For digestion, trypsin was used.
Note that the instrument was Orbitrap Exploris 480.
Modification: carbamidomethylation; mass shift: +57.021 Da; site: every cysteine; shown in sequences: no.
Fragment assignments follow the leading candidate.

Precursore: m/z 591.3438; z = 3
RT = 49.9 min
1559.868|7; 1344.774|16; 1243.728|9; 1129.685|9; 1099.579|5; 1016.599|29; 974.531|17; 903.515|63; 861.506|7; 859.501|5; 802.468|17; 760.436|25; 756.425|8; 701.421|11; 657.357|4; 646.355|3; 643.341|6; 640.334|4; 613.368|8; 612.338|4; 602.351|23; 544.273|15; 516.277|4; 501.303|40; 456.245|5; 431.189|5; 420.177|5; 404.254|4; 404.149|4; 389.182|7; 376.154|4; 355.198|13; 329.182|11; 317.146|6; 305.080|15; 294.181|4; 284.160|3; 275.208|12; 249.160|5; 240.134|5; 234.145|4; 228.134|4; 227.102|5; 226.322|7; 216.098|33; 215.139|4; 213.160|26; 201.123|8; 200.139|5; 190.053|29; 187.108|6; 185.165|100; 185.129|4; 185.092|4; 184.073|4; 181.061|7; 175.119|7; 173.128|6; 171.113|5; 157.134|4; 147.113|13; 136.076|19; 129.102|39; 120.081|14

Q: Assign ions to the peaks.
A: {"a2": 185.165, "y8": 903.515, "y4": 501.303, "y1-H2O": 129.102, "SQ internal": 216.098, "y9": 1016.599, "b2": 213.160, "y5": 602.351, "y7": 802.468, "y12": 1344.774, "y1": 147.113, "PEK internal": 355.198, "y2": 275.208, "y6": 701.421, "ISQ internal": 329.182, "y11": 1243.728, "y10": 1129.685, "b7": 756.425, "IS internal": 201.123, "y14": 1559.868, "b6": 643.341, "IS-CO internal": 173.128, "SQT internal": 317.146, "NL-CO internal": 200.139, "PE internal": 227.102, "SQTN internal": 431.189, "TPEK internal": 456.245, "IT internal": 215.139, "NL internal": 228.134, "y3": 404.254}

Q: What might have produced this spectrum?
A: VISQTNLITTVTPEKK
Certainty: confident
Could also be: none close